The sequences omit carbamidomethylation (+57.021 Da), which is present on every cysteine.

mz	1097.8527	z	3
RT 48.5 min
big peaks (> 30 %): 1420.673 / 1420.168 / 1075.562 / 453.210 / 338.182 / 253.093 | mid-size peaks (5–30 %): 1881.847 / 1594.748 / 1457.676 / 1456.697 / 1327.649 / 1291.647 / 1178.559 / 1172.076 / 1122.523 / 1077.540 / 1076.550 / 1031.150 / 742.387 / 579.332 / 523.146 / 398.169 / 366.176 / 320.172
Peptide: SLHDPDGQVVTYVSEAHEHDGYLYLGSFR
Match confidence: good, 90%
PTMs: none
Molecular formula: C147H211N39O48
Error: +2.9 ppm
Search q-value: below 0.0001
Protein match: Adipocyte plasma membrane-associated protein (Apmap, Q9D7N9)
Precursor neutral mass: 3290.536 Da
Peak assignments: 253.093: HD internal, 320.172: b3-H2O+, 338.182: b3+, 366.176: LHD internal, 398.169: PDGQ internal, 453.210: b4+, 579.332: y5+, 742.387: y6+, 1031.150: y27+++, 1075.562: y9+, 1122.523: y19++, 1172.076: y20++, 1327.649: y11+, 1420.168: y25++, 1420.673: y25++ isotope, 1456.697: y12+

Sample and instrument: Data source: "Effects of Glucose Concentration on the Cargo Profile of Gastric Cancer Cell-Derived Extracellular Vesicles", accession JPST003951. Sample source (organism): Mus musculus. Sample details: strain: GAN-KP gastric cancer cells; material: extracellular vesicles from conditioned medium. Proteins were proteolysed with trypsin. Tandem mass spectra were obtained on Q Exactive.